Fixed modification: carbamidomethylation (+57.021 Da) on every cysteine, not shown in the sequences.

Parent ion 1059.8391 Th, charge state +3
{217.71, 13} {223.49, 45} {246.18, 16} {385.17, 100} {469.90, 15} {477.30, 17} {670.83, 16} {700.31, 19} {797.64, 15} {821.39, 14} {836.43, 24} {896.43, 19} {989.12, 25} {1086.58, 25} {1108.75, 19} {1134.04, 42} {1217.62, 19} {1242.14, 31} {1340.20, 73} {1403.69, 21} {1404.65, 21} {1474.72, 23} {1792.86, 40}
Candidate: VLPATDSEVETMITTDAGEMHLQEFWVK - 90%
Mods: none
Mass error: -2.9 ppm
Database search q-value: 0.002
Source protein: LPPG:FO 2-phospho-L-lactate transferase (cofD, A0A060HC34)
Location: 182-209
Organism: Nitrososphaera viennensis
Precursor neutral mass: 3176.495 Da
Assignments:
{217.71, 13}[n/a] {223.49, 45}[n/a] {246.18, 16}[y2] {385.17, 100}[internal PATD] {469.90, 15}[n/a] {477.30, 17}[n/a] {670.83, 16}[n/a] {700.31, 19}[n/a] {797.64, 15}[n/a] {821.39, 14}[n/a] {836.43, 24}[y6] {896.43, 19}[y15^2] {989.12, 25}[n/a] {1086.58, 25}[y8] {1108.75, 19}[n/a] {1134.04, 42}[n/a] {1217.62, 19}[y9] {1242.14, 31}[n/a] {1340.20, 73}[n/a] {1403.69, 21}[y11] {1404.65, 21}[n/a] {1474.72, 23}[y12] {1792.86, 40}[n/a]

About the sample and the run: The sample comes from Nitrososphaera viennensis EN76. Biomass filtered, bead-beating lysis, TRIzol protein extraction, methanol/acetone wash, in-solution Lys-C/trypsin digestion, desalting; 0.5 µg peptides on EASY-Spray C18, label-free DDA HCD on Q Exactive Plus. Conditions of this sample: strain: EN76; material: cells; treatment: copper limitation (TETA chelator); time: 13 days; extract: TRIzol protein extract. Digestion enzyme: trypsin. The spectra were recorded on Q Exactive Plus. Fragment m/z values are singly charged equivalents where a charge could be assigned, and as recorded otherwise.